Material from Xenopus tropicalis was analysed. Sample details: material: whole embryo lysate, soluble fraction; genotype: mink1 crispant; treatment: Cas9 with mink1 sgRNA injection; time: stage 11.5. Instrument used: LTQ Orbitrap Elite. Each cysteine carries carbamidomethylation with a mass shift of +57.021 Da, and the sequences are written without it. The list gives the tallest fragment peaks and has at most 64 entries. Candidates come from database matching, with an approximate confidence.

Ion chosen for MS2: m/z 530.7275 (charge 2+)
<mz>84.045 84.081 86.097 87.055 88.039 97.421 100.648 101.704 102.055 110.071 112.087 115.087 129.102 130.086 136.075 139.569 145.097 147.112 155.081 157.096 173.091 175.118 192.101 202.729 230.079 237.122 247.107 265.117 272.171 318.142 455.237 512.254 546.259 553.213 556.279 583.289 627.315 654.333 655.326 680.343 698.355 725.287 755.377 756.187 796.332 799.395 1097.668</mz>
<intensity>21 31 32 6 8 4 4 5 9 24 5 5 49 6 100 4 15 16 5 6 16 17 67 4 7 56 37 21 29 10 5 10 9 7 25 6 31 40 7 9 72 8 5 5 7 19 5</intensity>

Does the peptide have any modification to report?
Yes, the peptide carries phosphorylation on S6.

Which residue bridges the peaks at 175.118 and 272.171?
The gap amounts to 97.053; the matching residue is proline (P) at residue mass 97.053.

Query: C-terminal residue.
It is arginine (R).

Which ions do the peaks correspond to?
y(1) (175.12) | y(2) (272.17) | y(4) (553.21) | y(7) (796.33) | b(2) (265.12) | y(4)-H3PO4 (455.24) | y(5)-H3PO4 (556.28) | y(6)-H3PO4 (627.32) | y(7)-H3PO4 (698.36) | y(8)-H3PO4 (799.40) | b(2)-H2O (247.11) | b(3)-H2O (318.14) | a(2) (237.12) | int. TA-CO (145.10) | int. TA-H2O (155.08) | int. TA (173.09) | imm N (87.06) | imm R-NH3 (112.09) | imm Y (136.08)

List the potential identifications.
YTAATS(+79.97)NPR
P(correct): 0.98

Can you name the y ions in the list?
y1, y2, y4 and y7.

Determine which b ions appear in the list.
b2.

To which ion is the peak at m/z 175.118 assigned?
For m/z 175.118, the assignment is y(1): the last residue (R), charge 1+.